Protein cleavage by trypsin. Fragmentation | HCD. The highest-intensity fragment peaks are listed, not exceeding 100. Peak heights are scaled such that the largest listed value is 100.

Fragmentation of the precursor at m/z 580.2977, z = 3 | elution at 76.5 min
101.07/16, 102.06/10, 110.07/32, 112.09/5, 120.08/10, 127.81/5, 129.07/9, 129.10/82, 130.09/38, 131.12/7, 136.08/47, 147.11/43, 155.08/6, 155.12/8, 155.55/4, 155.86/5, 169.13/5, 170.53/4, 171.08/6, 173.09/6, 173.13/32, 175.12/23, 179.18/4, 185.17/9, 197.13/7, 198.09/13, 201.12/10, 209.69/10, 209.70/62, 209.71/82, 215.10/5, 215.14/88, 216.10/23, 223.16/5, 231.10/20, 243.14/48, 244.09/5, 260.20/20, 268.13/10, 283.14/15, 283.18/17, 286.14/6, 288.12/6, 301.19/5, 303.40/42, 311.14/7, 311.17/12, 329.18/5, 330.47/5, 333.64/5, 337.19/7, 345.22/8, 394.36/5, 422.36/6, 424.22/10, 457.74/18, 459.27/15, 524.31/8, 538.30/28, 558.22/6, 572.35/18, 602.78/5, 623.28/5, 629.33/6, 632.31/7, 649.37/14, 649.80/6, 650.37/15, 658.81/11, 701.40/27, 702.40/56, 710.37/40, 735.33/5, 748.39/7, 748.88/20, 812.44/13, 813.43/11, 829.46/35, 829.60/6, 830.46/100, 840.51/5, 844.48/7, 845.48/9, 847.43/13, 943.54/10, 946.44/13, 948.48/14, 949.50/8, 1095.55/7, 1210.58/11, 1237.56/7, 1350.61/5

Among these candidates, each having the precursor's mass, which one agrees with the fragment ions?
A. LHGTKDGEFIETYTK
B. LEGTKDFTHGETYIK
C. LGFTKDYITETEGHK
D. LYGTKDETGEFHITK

LEGTKDFTHGETYIK, labeled B. Series b and y, matched ions: 1 for A, 12 for B, 3 for C and 1 for D.

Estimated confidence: near certain
Peak identities:
215.14 a2
129.10 y1-H2O
243.14 b2
136.08 Imm-Y
147.11 y1
710.37 y6
130.09 y1-NH3
110.07 Imm-H
260.20 y2
748.88 y13²⁺
948.48 y8
847.43 y7
1210.58 y10
658.81 b12²⁺
424.22 y7²⁺
120.08 Imm-F
102.06 Imm-E
524.31 y4
1095.55 y9
288.12 int(EGT)